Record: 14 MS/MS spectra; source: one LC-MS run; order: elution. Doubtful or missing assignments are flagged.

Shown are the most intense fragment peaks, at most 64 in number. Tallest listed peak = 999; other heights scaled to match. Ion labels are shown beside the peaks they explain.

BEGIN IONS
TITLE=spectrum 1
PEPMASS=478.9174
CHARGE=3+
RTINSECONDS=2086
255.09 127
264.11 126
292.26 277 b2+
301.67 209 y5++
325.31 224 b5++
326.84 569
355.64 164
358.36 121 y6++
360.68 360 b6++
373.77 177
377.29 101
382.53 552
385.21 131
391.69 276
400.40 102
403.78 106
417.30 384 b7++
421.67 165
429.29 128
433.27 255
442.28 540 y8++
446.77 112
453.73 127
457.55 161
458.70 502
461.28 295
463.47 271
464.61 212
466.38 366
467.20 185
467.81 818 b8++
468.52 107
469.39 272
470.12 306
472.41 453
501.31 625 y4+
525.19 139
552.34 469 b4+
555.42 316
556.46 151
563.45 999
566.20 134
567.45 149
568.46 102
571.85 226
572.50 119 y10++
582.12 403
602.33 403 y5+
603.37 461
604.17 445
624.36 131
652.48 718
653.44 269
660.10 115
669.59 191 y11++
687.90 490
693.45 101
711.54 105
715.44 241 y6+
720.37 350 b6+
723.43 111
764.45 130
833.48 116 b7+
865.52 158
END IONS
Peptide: PH(cam)PYPALTPEQK [0.65] / (cam)-PHPYPALTPEQK [0.25]
The fragments leave the site open.

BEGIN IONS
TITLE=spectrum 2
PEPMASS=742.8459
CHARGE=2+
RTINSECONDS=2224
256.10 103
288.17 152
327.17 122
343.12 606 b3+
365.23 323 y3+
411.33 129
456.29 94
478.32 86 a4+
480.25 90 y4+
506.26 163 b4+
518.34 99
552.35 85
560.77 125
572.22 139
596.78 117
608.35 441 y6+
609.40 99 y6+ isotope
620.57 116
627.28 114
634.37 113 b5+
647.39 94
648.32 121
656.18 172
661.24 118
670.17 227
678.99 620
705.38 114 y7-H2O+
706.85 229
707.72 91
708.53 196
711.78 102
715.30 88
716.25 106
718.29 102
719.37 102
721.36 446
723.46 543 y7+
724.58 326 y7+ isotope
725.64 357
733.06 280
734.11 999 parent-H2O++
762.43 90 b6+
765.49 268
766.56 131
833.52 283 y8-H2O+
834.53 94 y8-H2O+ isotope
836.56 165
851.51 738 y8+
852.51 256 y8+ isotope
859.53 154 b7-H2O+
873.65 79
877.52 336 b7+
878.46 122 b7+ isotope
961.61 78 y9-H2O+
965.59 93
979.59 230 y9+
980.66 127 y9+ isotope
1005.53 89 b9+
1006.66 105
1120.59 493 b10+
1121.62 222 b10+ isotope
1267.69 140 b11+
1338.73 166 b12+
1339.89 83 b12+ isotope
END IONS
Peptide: C(cam)AQ(-nh3)YKKDGADFAK [0.75] / another sequence or form [0.25]

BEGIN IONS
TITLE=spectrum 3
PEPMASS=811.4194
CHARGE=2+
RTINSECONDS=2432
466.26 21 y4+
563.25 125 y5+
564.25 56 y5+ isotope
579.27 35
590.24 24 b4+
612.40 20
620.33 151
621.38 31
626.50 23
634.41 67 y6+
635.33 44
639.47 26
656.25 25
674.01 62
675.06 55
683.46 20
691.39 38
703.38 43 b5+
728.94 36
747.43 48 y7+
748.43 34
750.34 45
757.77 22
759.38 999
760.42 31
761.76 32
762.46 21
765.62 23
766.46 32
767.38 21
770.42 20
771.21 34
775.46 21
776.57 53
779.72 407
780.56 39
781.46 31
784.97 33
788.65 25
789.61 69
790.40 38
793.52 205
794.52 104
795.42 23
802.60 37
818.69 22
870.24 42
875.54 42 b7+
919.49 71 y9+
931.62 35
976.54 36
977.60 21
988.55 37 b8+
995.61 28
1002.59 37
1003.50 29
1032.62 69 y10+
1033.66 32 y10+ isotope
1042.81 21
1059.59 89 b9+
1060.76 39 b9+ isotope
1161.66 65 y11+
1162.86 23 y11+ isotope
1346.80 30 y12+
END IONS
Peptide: M(ox)QK(cam)EITALAPSTMK [0.65] / (cam)-M(ox)QKEITALAPSTMK [0.10] / another sequence or form [0.25]
The fragments leave the site open.

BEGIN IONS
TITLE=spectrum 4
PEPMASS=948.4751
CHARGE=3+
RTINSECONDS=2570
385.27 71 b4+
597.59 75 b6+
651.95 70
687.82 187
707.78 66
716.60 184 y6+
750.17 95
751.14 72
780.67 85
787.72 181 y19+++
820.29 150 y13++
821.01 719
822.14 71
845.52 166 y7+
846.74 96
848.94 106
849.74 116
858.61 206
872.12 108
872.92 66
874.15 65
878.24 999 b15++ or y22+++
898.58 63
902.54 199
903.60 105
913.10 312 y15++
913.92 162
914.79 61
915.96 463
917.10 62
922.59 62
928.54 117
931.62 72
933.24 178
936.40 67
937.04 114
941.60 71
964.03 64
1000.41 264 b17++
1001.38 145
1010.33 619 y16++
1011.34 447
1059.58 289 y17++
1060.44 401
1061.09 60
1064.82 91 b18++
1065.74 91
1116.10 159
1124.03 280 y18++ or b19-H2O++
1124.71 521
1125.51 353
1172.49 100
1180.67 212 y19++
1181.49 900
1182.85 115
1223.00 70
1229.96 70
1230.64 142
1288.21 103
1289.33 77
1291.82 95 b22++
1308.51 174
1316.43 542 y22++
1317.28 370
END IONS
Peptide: VLGDVIEVH(cam)GKHEERQDEHGFISR [0.25] / VLGDVIEVHGK(cam)HEERQDEHGFISR [0.20] / VLGDVIEVHGKH(cam)EERQDEHGFISR [0.10] / VLGDVIEVHGKHEERQD(cam)EHGFISR [0.05] / another sequence or form [0.40]
The fragments leave the site open.

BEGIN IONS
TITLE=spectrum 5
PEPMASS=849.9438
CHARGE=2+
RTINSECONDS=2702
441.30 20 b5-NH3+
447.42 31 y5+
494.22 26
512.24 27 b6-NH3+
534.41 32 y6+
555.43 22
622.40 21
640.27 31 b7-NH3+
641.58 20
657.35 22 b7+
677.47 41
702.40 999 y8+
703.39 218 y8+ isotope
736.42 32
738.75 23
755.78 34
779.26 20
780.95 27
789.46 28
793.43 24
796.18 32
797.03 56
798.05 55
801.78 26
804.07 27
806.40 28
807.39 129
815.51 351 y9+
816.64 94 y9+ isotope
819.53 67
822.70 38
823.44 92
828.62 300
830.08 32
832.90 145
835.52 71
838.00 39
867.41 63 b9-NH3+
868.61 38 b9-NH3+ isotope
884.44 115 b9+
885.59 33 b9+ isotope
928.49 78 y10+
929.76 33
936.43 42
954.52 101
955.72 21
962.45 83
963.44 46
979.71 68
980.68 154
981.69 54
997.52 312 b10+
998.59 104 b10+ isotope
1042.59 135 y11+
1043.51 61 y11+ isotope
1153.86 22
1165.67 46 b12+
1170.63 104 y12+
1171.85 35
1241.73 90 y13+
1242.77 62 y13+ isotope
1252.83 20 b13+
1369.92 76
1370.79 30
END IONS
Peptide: DGR(cit)GAAQNIIPASTGAAK [0.85] / another sequence or form [0.15]
Modified residues: citrullination on R3 | Chemical formula: C70H119N23O26 | Calculated mass: 1697.8697 Da

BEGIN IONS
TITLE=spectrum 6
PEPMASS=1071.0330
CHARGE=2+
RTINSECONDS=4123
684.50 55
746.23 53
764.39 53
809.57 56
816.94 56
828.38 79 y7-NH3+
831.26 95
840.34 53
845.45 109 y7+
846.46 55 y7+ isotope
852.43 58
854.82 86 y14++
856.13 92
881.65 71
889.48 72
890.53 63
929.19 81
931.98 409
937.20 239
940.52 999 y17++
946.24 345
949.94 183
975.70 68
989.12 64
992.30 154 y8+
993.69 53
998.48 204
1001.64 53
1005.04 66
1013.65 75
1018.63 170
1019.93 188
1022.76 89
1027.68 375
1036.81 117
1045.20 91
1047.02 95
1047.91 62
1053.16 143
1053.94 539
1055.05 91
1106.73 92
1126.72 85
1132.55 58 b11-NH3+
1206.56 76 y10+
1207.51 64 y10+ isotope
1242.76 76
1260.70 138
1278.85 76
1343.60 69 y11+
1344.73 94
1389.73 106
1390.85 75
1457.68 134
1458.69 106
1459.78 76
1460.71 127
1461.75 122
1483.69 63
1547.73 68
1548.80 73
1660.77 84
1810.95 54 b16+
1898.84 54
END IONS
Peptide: FNGGGHIN(deam)HTIFWTNLSPK [0.40] / FN(deam)GGGHINHTIFWTNLSPK [0.20] / another sequence or form [0.40]
The fragments leave the site open.

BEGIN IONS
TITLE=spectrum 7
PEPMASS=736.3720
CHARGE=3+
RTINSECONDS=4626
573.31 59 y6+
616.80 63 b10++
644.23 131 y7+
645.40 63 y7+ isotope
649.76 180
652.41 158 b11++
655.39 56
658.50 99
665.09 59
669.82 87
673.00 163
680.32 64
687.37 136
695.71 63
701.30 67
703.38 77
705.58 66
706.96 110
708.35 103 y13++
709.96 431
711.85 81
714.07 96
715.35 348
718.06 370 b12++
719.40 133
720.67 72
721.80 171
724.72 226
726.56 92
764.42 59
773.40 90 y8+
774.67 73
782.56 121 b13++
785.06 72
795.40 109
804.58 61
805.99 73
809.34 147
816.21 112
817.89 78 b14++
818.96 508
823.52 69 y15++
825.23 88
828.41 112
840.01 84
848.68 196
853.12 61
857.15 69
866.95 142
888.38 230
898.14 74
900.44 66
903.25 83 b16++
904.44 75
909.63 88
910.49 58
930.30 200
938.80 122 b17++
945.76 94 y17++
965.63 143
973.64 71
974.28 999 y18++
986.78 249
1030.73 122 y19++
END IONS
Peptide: FLGDEETVRK(cam)AMEAVAAQGK [0.35] / another sequence or form [0.65]

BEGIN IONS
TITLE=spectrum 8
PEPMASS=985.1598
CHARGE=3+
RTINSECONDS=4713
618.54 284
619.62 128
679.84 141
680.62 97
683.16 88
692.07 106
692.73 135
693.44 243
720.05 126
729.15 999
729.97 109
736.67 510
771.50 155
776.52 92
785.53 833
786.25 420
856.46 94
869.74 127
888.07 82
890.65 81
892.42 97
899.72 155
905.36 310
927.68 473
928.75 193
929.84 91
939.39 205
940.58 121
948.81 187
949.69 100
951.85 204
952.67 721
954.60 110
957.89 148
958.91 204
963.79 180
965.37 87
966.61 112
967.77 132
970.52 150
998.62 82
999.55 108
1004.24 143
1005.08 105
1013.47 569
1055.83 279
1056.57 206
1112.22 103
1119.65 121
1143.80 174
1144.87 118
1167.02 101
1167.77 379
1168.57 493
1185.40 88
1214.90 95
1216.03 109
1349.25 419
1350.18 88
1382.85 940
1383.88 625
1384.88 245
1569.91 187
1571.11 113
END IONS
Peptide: unidentified

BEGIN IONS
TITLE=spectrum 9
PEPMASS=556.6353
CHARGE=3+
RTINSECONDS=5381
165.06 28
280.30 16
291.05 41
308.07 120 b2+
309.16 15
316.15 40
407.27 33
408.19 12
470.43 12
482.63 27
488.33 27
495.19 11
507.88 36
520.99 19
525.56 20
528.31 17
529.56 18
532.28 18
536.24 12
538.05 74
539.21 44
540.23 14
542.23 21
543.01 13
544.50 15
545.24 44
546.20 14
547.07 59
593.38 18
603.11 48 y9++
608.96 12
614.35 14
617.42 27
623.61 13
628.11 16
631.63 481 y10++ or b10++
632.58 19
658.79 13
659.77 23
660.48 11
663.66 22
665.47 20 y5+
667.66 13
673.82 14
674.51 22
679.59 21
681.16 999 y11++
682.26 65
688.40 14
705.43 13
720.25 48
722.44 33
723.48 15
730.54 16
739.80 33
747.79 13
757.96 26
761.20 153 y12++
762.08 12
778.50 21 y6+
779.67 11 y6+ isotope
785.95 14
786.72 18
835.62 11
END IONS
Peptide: FC(cam)VGLQK(cam)IEEIFK [0.30] / FC(cam)VGLQKIEE(cam)IFK [0.30] / FC(cam)VGLQKIE(cam)EIFK [0.10] / FC(cam)VGLQKIEEIFK(cam) [0.05] / another sequence or form [0.25]
The fragments leave the site open.

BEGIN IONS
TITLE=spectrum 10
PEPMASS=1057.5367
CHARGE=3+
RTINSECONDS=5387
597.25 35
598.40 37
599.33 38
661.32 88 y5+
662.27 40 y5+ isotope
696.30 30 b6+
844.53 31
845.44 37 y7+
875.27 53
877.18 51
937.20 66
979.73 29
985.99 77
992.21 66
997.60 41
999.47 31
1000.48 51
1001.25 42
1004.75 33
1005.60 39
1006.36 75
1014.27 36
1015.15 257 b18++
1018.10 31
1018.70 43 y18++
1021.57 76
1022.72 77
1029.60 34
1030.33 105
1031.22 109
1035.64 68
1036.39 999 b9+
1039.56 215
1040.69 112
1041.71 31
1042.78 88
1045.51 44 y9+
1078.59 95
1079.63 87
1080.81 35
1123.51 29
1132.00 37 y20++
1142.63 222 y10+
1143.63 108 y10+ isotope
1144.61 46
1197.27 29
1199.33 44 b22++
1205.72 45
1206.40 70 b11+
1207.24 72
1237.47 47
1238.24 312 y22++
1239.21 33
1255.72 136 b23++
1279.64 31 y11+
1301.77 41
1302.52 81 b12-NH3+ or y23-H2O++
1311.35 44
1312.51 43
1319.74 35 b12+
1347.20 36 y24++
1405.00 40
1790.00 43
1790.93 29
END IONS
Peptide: TNFDAFPDKVAIQLN(deam)DTHPSLAIPELM(ox)R [0.50] / TNFDAFPDKVAIQ(deam)LNDTHPSLAIPELM(ox)R [0.35] / TNFDAFPDKVAIQ(deam)LNDTHPSLAIP(ox)ELMR [0.10]
The fragments leave the site open.

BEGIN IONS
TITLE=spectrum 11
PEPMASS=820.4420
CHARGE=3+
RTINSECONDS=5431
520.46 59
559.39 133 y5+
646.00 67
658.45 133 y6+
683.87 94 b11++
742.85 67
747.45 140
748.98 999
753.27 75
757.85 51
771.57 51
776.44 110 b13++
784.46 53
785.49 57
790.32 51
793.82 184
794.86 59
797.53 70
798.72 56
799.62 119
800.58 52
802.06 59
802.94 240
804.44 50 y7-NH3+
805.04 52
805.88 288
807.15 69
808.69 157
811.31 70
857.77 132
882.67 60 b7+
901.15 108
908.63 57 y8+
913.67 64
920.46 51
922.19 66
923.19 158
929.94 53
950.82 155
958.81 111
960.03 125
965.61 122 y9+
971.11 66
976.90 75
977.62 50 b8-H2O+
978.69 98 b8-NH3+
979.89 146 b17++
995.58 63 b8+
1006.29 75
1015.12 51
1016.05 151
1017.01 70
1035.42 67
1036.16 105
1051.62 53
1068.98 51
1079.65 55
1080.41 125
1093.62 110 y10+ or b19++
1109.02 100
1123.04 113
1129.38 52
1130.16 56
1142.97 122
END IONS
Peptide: LLREELQLLQ(deam)EQGSYVGEVVR [0.80] / LLREELQLLQEQ(deam)GSYVGEVVR [0.15]
The fragments leave the site open.

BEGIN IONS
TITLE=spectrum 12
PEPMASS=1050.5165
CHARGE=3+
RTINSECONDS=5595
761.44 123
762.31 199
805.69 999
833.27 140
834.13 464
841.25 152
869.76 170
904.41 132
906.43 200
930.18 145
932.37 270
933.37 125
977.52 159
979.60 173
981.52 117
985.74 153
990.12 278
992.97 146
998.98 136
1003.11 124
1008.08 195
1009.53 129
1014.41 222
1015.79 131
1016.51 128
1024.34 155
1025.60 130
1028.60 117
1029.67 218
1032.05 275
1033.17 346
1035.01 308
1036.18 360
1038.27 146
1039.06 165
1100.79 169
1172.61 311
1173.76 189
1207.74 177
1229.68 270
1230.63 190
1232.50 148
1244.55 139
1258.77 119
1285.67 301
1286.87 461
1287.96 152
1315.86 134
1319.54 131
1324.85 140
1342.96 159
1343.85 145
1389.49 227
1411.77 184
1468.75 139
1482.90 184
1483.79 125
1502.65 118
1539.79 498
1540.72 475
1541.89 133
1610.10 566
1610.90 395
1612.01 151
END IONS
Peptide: unidentified

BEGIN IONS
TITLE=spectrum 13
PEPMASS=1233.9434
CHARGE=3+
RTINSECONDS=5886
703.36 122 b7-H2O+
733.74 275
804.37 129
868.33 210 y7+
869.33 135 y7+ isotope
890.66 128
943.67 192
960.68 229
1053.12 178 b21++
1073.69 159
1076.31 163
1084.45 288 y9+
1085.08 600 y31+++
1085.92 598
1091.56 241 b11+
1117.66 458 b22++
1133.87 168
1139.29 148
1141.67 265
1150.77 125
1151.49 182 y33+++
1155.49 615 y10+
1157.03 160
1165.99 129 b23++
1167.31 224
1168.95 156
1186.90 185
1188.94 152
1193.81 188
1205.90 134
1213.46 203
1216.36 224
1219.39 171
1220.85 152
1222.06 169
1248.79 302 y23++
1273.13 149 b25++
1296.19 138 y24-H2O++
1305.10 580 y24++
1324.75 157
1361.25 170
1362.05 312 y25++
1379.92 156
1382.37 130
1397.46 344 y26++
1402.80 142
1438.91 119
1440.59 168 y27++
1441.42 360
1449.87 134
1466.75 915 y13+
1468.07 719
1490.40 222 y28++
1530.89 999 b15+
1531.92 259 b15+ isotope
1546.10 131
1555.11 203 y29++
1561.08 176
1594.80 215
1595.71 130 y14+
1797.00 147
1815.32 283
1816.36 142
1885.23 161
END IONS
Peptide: FTQAGSEVSALLGRIPSAVGYQ(deam)PTLATDMGTM(ox)QER [0.50] / FTQAGSEVSALLGRIPSAVGYQ(deam)PTLATDM(ox)GTMQER [0.30] / FTQAGSEVSALLGR(cit)IPSAVGYQPTLATDM(ox)GTMQER [0.10]
The fragments leave the site open.

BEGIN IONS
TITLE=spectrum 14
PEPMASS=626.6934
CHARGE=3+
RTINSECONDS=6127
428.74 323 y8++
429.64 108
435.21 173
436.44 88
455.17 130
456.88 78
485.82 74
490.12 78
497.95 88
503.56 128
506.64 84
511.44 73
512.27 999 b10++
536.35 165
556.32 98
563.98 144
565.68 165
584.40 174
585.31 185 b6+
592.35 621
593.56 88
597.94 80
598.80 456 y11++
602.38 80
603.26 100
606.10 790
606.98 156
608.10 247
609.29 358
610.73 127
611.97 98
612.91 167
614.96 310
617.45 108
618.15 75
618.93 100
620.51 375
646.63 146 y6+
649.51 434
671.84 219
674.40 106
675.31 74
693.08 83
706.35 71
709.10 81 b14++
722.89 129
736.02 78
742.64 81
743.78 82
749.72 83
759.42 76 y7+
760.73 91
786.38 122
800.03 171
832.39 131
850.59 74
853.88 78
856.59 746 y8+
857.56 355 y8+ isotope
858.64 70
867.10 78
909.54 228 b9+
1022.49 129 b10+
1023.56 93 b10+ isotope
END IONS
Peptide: (carb)-KEGGLGPLNIPLLADVTK [0.60] / K(carb)EGGLGPLNIPLLADVTK [0.20] / another sequence or form [0.20]
The fragments leave the site open.

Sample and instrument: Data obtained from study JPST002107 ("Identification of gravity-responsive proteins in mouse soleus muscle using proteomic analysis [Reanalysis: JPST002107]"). This one is from Mus musculus. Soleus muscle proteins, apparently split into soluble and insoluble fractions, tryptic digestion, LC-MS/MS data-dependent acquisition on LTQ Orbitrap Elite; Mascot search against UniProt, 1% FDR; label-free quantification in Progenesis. Cleavage enzyme: trypsin. The spectra come from LTQ Orbitrap Elite, and fragmentation was by CID. Fragment masses are of low resolution, good to about 0.5 m/z.